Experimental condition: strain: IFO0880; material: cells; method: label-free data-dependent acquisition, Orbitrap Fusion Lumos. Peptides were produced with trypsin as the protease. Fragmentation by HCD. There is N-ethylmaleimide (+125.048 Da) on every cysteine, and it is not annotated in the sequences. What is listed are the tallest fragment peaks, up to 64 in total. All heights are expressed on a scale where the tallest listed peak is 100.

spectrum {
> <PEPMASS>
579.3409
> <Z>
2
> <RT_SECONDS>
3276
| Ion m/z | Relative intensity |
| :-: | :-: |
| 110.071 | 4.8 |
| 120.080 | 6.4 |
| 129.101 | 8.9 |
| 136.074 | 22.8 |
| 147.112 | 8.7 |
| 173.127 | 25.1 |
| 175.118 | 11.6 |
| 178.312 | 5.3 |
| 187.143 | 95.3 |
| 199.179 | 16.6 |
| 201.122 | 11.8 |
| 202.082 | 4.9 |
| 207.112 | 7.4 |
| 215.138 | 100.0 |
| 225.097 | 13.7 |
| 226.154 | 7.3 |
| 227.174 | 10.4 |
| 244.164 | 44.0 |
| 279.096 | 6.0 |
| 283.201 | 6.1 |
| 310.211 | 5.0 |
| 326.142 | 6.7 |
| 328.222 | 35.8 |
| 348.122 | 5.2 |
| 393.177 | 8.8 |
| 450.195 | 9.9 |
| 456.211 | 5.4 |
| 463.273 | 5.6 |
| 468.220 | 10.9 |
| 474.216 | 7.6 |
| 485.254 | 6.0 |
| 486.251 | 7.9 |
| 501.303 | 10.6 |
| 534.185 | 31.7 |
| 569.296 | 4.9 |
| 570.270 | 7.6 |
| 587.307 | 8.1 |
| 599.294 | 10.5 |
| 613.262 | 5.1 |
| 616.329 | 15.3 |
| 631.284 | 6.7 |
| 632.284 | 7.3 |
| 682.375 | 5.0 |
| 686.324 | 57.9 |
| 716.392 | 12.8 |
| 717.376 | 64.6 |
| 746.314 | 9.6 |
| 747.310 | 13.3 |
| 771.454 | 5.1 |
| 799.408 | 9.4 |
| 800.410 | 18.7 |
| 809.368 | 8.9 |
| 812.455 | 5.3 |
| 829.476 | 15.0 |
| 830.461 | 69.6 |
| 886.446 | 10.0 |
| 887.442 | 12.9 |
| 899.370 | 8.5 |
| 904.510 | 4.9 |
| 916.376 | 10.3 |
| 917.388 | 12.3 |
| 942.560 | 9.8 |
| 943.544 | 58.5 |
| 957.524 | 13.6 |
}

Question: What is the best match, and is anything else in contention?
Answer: TLILTN[+0.9840]SAVPK
Confidence: very high, 98%

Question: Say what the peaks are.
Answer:
y1-H2O 129.10
y1 147.11
a2 187.14
int LI-CO 199.18
b2 215.14
y2-H2O 226.15
int LI 227.17
y2 244.16
b3-H2O 310.21
b3 328.22
y9-H2O++ 463.27
y5 501.30
y6-NH3 599.29
y6 616.33
y7 717.38
y8-H2O 812.46
y8 830.46
y9 943.54

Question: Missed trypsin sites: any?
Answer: No missed cleavages.

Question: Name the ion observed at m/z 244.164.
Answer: m/z 244.164: y2, the last 2 residues (PK), charge 1+.

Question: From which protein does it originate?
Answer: U2 small nuclear ribonucleoprotein A' (Rt10032_c07g3369, A0A511KG78, Rhodotorula toruloides), residues 92 to 102; number of other genes with the same peptide: 2.